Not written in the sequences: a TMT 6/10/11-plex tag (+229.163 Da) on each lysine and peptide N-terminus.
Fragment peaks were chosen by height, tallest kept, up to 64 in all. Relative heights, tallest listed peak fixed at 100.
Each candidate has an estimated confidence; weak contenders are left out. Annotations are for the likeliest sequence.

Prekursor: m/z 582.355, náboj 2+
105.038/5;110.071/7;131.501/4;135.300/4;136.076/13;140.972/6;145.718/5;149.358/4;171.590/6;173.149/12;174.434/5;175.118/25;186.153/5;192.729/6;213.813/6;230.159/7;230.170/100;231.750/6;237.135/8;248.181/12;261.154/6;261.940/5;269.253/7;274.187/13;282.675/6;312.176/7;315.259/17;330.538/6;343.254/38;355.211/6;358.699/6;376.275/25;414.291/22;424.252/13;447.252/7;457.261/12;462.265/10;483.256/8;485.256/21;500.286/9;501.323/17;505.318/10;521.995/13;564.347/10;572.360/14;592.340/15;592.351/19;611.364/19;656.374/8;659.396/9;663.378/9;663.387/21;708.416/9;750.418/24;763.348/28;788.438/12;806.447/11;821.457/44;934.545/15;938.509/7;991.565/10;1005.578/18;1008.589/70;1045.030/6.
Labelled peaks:
* 376.275 = y1 +K
* 505.318 = y2 +E
* 592.351 = y3 +S
* 663.387 = y4 +A
* 750.418 = y5 +S
* 821.457 = y6 +A
* 343.254 = b1 +L
* 414.291 = b2 +A
* 501.323 = b3 +S
* 572.360 = b4 +A
* 659.396 = b5 +S
* 788.438 = b6 +E
* 315.259 = a1
* 230.170 = cleaved tag
Top candidate: LASASEK 99%
Modifications: only the fixed ones; Formula: C45[13C]8H92N10[15N]2O16; Theoretical neutral mass: 1162.6963 Da; Intensity explained: 41%; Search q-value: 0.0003; Stretches of unproven order: none

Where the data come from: organism=Canis lupus familiaris. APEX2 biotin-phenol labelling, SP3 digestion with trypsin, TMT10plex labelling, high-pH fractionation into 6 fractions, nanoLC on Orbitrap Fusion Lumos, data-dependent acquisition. The sample: strain: MDCK-II. Protease for the digest: trypsin. The spectra were recorded on Orbitrap Fusion Lumos.